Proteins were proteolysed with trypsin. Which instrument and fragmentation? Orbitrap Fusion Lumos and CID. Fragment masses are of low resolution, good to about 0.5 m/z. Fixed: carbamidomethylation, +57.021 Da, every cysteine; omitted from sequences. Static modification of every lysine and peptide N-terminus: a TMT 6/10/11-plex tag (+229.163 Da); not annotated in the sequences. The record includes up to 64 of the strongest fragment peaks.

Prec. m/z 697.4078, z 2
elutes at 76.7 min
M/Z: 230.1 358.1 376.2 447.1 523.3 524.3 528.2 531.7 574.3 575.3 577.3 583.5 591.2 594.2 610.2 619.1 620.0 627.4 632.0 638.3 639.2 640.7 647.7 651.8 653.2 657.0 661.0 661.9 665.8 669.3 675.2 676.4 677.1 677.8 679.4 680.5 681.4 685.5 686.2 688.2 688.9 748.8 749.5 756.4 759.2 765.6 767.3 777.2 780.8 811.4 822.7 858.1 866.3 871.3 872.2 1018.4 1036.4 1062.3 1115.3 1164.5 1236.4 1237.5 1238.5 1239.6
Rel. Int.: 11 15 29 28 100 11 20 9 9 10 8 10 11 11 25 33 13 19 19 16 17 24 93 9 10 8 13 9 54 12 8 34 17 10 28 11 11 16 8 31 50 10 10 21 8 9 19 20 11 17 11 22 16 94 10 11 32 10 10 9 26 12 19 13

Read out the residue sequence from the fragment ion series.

Since the precursor at m/z 697.4078 has charge 2+, its neutral mass is 1392.801 Da.

With water plus a proton (19.018) as the starting point, the y ladder from the C-terminus reads:
y1 376.2: +357.2 = K(+229.16)
y2 523.3: +147.1 = F
y3 638.3: +115.0 = D
y4 767.3: +129.0 = E
y5 866.3: +99.0 = V
y7 1036.4: +170.1 = maybe A + V, or G + L/I; order not shown
Gap between the last y ion and the whole peptide (MH+): 357.4 = Q with the terminal +229.16

Reading from the N-terminal end, the b series starts at a proton (1.007):
b1 358.1: +357.1 = Q with the terminal +229.16
b3 528.2: +170.1 = maybe A + V, or G + L/I; order not shown
b4 627.4: +99.2 = V
b5 756.4: +129.0 = E
b6 871.3: +114.9 = D
b7 1018.4: +147.1 = F
The whole peptide (MH+ - H2O) lies 357.4 above the last b ion, matching K(+229.16)

These singly charged ions give only part of the sequence: Q{170.1}VEDFK.

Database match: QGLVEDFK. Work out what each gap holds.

The gap of 170.1 is GL, calculated 170.106.
The peptide's calculated mass is 1392.802 Da.

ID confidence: 0.99
Assigned peaks:
* 523.3 = y2
* 871.3 = b6
* 1036.4 = y7
* 688.2 = precursor-H2O++
* 376.2 = y1
* 756.4 = b5
* 528.2 = b3
* 767.3 = y4
* 627.4 = b4
* 866.3 = y5
* 638.3 = y3
* 358.1 = b1
* 524.3 = y2 isotope
* 1018.4 = b7
* 872.2 = b6 isotope